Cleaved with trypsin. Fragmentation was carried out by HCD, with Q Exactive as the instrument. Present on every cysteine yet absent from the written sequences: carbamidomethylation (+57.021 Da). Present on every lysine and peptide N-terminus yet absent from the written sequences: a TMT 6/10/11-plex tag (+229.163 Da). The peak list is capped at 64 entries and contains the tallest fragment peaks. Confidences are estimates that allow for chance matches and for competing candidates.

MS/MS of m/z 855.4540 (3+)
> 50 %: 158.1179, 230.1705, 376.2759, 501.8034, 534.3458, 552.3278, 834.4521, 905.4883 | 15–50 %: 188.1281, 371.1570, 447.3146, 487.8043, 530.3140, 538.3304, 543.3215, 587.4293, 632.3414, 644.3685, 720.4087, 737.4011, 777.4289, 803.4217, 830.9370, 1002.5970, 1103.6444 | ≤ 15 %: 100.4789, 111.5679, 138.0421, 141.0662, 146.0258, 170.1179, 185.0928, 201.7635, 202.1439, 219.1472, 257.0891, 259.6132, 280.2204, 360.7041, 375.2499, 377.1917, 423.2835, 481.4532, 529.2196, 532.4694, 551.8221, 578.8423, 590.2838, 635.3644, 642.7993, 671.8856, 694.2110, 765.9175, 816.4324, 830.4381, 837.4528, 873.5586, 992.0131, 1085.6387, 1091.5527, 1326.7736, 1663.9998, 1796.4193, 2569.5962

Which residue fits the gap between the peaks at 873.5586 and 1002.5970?
The distance between the peaks is 129.0384, which fits the residue mass of glutamate (E), 129.0426.

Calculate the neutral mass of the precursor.
2563.340 Da, the result of (m/z minus 1.00728) times 3.

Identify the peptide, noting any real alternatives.
KAGGTETPSAN(+0.98)GEAGGGESAK - very strong

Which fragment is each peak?
int PS (185.09), whole tag (230.17), y5++ (360.70), int PSAN(+0.98) (371.16), y1+ (376.28), y2+ (447.31), b6++ (501.80), y3+ (534.35), b7-H2O++ (543.32), b7++ (552.33), b1+ (587.43), b9-H2O++ (635.36), b9++ (644.37), y5+ (720.41), b11++ (737.40), b12++ (765.92), y6+ (777.43), y7-H2O+ (816.43), b13++ (830.44), y7+ (834.45), b5+ (873.56), y8+ (905.49), b6+ (1002.60), b7-H2O+ (1085.64), y10+ (1091.55), b7+ (1103.64)

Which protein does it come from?
DnaJ homolog subfamily B member 12 (Dnajb12, Q9QYI4), residues 73 to 93.

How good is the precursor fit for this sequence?
+2.6 ppm, based on a calculated m/z of 855.4518.